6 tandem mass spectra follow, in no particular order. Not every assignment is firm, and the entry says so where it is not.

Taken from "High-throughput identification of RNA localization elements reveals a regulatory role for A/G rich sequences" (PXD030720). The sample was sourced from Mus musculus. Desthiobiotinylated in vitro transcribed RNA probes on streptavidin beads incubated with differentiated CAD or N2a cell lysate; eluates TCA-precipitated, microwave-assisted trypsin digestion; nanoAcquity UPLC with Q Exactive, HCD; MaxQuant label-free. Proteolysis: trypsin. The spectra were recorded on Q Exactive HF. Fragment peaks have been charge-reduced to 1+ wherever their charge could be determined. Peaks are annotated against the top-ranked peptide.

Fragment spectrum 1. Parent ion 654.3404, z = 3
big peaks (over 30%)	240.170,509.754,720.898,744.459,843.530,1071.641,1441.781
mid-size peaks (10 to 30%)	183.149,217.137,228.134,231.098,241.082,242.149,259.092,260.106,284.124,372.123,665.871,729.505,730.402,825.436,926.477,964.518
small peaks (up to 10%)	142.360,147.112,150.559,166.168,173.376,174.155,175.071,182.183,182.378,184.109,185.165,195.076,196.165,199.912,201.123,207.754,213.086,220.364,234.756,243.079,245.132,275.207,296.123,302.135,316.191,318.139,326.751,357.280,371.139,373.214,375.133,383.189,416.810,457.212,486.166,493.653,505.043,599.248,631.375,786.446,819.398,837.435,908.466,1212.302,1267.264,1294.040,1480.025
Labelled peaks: {"1441.781": "y12-17", "843.530": "y7", "720.898": "y12-18^2", "1071.641": "y9", "744.459": "y6", "372.123": "b3-18", "259.092": "b2", "217.137": "ML-28 internal", "228.134": "LN internal", "231.098": "a2", "260.106": "QM internal", "241.082": "b2-18", "665.871": "y11^2", "242.149": "LQ internal", "631.375": "y5", "147.112": "y1", "786.446": "y13^2", "375.133": "MQD internal", "275.207": "y2", "245.132": "ML internal", "316.191": "y5^2"}
Candidate: EEMLQMQDIVLNEIKK, very strong
Matched intensity: 50%; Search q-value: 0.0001; Organism: Mus musculus

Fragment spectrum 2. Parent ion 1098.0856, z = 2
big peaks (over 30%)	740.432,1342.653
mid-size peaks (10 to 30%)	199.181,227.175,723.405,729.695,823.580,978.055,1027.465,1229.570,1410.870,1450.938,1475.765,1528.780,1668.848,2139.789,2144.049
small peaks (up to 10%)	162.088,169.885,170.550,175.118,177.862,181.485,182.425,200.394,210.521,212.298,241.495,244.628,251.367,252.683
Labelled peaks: {"1342.653": "y12", "740.432": "b8", "227.175": "b2", "1668.848": "y15", "1229.570": "y11", "723.405": "b8-17", "199.181": "a2"}
Candidate: ILATGANVILTTGGIDDM(+15.99)YLK, strong
Matched intensity: 48%; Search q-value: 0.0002

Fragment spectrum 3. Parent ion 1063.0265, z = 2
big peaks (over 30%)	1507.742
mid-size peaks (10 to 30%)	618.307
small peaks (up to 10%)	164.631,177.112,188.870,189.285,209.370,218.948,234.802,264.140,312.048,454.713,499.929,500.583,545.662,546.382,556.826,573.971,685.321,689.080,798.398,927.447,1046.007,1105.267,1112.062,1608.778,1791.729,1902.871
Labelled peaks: {"1507.742": "y12", "618.307": "b6", "1608.778": "y13", "927.447": "y7", "685.321": "y5", "798.398": "y6"}
Candidate: LSTSQTPQQQVELFDFEK, strong
Matched intensity: 60%; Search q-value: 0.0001; Organism: Mus musculus

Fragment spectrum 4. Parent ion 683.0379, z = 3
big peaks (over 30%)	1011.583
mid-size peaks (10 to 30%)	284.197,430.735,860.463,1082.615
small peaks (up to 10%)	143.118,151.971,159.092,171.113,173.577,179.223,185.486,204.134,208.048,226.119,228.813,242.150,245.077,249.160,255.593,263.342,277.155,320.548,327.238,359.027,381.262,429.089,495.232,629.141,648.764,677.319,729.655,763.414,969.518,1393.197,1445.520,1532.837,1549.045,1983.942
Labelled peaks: {"860.463": "y8", "430.735": "y8^2", "763.414": "y7", "969.518": "b10"}
Candidate: TQQLASIVAGAFPPSAVYAR, weak

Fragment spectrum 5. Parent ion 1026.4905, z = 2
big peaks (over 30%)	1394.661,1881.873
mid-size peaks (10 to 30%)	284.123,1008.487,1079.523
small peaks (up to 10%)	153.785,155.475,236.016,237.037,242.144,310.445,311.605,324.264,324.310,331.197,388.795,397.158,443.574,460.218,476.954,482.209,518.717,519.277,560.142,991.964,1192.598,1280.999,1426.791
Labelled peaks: {"1881.873": "y18", "1394.661": "y13", "1079.523": "y10", "284.123": "PAD internal", "1008.487": "y9", "1192.598": "y11", "331.197": "y3", "519.277": "y5"}
Candidate: VAPADGFSDLAMQVMTSPSK, strong
Matched intensity: 68%; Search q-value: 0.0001; Organism: Mus musculus

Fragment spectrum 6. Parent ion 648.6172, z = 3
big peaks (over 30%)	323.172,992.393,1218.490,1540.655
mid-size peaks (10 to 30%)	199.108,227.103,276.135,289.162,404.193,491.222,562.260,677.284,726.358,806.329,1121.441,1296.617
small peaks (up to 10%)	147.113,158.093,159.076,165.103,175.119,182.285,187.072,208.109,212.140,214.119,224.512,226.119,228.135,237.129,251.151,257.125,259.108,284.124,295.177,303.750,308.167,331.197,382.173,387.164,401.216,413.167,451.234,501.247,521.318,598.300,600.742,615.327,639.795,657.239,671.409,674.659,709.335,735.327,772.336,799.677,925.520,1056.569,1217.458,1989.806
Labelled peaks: {"1218.490": "y12", "992.393": "y10", "323.172": "QPP internal", "1540.655": "b14", "289.162": "y3", "562.260": "y6", "726.358": "b6", "276.135": "b2", "677.284": "y7", "227.103": "PE internal", "404.193": "b3", "806.329": "y8", "199.108": "PE-28 internal", "491.222": "y5", "1121.441": "y11", "226.119": "QP internal", "598.300": "b5", "501.247": "b4", "284.124": "PEG internal", "413.167": "PEGE internal", "600.742": "y12-18^2", "187.072": "EG internal", "175.119": "y1", "387.164": "b3-17", "709.335": "b6-17", "159.076": "AS internal", "259.108": "b2-17", "657.239": "PEGEED internal", "257.125": "QQ internal", "451.234": "QQPP internal", "158.093": "y1-17"}
Candidate: FQQPPQPEGEEDASDGGR, very strong
Matched intensity: 86%; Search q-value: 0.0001; Organism: Mus musculus